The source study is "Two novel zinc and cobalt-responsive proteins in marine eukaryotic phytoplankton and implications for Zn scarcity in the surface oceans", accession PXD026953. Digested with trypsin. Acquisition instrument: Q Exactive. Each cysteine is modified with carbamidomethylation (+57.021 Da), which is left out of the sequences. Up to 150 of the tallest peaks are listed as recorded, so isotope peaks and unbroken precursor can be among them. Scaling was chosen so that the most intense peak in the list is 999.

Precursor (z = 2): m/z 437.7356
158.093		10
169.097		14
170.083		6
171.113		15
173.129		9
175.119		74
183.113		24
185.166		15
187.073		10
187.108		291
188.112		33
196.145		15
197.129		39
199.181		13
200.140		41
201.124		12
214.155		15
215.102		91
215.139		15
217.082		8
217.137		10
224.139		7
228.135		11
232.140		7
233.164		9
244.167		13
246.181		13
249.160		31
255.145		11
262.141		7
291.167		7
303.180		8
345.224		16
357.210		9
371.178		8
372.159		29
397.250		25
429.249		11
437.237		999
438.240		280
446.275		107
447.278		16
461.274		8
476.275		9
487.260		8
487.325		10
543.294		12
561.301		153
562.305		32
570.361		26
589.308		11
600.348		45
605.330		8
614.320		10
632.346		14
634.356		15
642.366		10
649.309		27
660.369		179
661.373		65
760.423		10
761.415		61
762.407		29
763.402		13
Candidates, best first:
1. DVVDTLGR (firm, 99%)
Modifications: none; Chemical formula: C36H63N11O14; Mass error: +1.2 ppm; Share of listed intensity explained: 38%; Bond coverage: 6 of 7; Protein: Uncharacterized protein (THAPSDRAFT_22180, B8C1H1); Position in protein: 217-224; Observed mass: 873.457 Da; Stretches of unproven order: D1-V2
Matched peaks:
m/z 158.093: y1-NH3
m/z 171.113: internal LG
m/z 175.119: y1
m/z 187.108: a2
m/z 188.112: a2 isotope
m/z 197.129: internal TL-H2O
m/z 215.102: b2
m/z 215.139: internal TL
m/z 217.082: internal DT
m/z 232.140: y2
m/z 345.224: y3
m/z 429.249: y4-NH3
m/z 446.275: y4
m/z 447.278: y4 isotope
m/z 543.294: y5-H2O
m/z 561.301: y5
m/z 562.305: y5 isotope
m/z 642.366: y6-H2O
m/z 660.369: y6
m/z 661.373: y6 isotope